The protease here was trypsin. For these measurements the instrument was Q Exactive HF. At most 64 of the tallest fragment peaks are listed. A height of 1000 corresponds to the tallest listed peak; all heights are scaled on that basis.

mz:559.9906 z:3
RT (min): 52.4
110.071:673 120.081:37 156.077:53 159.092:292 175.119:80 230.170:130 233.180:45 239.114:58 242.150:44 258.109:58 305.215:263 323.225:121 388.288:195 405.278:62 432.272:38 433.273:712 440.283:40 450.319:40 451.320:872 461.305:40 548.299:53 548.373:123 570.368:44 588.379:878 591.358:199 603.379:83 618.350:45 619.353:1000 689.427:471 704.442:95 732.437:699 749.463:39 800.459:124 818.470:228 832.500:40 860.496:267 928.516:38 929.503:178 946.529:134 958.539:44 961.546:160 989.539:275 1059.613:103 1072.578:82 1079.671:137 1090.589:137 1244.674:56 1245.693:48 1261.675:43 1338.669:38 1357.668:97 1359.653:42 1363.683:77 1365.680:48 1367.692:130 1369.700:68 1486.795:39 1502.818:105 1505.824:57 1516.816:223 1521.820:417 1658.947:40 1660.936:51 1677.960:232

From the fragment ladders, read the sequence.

In neutral form, the 3+ precursor at m/z 559.9906 has a mass of 1676.950 Da.

y fragments, read from the C-terminus, starting with one water and one proton (19.018):
y1 451.320: +432.302 = K(+304.21)
y2 588.379: +137.059 = H
y3 689.427: +101.048 = T
y4 818.470: +129.043 = E
y5 946.529: +128.059 = Q
y6 1059.613: +113.084 = L/I
y7 1245.693: +186.080 = W
Whole peptide (MH+) minus the last y ion: 432.26 = Q with the terminal +304.21

With a proton (1.007) as the starting point, the b ladder from the N-terminus reads:
b1 433.273: +432.266 = Q with the terminal +304.21
b2 619.353: +186.080 = W
b3 732.437: +113.084 = L/I
b4 860.496: +128.059 = Q
b5 989.539: +129.043 = E
b6 1090.589: +101.050 = T
What remains between the final b ion and the whole peptide (MH+, less water)? 569.36 = a mass that would fit H + K(+304.21)

Matched peptide: (tmtpro)-QWLQETHK(tmtpro). Calculated mass: 1676.950 Da. The masses do not tell L from I, so that choice is not read from the ladders.

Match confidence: 0.99
Explained peaks: 110.071 [immonium H] | 159.092 [immonium W] | 239.114 [internal-TH] | 242.150 [internal-LQ] | 258.109 [internal-QE] | 305.215 [whole tag] | 405.278 [a1] | 433.273 [b1] | 451.320 [y1] | 570.368 [y2-H2O] | 588.379 [y2] | 591.358 [a2] | 619.353 [b2] | 689.427 [y3] | 704.442 [a3] | 732.437 [b3] | 800.459 [y4-H2O] | 818.470 [y4] | 832.500 [a4] | 860.496 [b4] | 928.516 [y5-H2O] | 929.503 [y5-NH3] | 946.529 [y5] | 961.546 [a5] | 989.539 [b5] | 1059.613 [y6] | 1072.578 [b6-H2O] | 1090.589 [b6] | 1245.693 [y7] | 1677.960 [prec]